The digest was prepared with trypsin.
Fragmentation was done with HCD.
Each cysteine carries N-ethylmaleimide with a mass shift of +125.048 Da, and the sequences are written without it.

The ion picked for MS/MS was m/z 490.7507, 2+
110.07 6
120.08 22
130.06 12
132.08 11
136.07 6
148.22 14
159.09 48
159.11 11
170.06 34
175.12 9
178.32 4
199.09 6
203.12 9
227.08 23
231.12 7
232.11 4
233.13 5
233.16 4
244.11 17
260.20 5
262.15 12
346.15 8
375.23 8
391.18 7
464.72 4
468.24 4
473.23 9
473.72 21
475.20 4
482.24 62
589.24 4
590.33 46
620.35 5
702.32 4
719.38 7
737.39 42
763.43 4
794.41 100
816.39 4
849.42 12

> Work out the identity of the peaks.
y1 +R 175.12
y2 +S 262.15
y3 +L 375.23
y5 +TN 590.33
y6 +F 737.39
y7 +G 794.41
b2 +WG 244.11
b3 +F 391.18
y6-H2O 719.38
b5-NH3 589.24
b6-NH3 702.32
p-NH3(2+) 482.24
Imm-F 120.08
Imm-W 159.09

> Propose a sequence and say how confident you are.
WGFTNLSR
Chance of being right: 0.99

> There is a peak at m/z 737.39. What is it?
mz=737.39; ion=y6; description=the last 6 residues (FTNLSR), charge 1+